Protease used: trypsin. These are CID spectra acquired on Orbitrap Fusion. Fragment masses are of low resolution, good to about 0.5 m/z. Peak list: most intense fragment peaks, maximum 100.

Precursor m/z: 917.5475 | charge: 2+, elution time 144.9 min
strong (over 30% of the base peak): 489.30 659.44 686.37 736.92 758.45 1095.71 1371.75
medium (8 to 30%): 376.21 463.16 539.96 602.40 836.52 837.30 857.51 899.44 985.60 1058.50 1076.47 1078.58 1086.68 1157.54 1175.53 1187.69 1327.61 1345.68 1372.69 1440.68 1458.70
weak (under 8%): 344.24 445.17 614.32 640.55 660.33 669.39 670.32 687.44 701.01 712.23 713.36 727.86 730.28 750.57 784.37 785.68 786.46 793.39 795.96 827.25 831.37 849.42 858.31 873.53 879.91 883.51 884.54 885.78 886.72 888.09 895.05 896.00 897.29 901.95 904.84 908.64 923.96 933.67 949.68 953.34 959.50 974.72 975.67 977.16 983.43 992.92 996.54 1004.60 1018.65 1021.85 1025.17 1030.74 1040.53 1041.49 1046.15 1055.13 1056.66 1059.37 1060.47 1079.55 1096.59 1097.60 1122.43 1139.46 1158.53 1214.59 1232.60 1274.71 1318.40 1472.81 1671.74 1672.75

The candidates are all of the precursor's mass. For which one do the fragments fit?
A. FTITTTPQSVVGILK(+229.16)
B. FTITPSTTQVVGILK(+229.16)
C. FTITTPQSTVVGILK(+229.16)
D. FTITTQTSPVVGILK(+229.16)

The answer is FTITPSTTQVVGILK(+229.16), option B.

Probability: 0.99
Fragment ions: 1371.75 is y_11, 686.37 is y_11(2+), 659.44 is y_4, 489.30 is y_2, 736.92 is y_12(2+), 758.45 is y_5, 1345.68 is b_13, 376.21 is y_1, 1157.54 is b_11-18, 1086.68 is y_8, 1175.53 is b_11, 1327.61 is b_13-18, 857.51 is y_6, 1458.70 is b_14, 985.60 is y_7, 1076.47 is b_10, 1187.69 is y_9, 1058.50 is b_10-18, 463.16 is b_4, 602.40 is y_3, 1372.69 is y_11 isotope, 1440.68 is b_14-18, 445.17 is b_4-18, 1472.81 is y_12, 1059.37 is b_10-18 isotope, 1214.59 is b_12-18, 793.39 is y_13(2+), 730.28 is b_7-18, 1274.71 is y_10, 831.37 is b_8-18, 1232.60 is b_12, 959.50 is b_9-18, 849.42 is b_8, 344.24 is b_3-18, 660.33 is y_4 isotope